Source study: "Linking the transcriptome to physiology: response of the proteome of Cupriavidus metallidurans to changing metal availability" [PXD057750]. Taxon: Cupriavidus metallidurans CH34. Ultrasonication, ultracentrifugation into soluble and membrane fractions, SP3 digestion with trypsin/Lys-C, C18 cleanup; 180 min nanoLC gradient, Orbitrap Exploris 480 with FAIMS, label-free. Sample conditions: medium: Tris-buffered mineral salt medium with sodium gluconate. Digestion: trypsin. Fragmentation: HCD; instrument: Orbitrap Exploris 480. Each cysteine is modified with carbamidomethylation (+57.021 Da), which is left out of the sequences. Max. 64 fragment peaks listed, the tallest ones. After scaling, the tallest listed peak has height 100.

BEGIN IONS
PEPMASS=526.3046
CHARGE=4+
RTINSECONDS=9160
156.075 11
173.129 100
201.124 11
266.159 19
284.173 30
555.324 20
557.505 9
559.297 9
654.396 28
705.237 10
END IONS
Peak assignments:
284.17	y2
555.32	y5
654.40	y6
201.12	b2
266.16	y2-18
173.13	a2
Sequence: TVQTVLVHLENTIVSAIHK, possible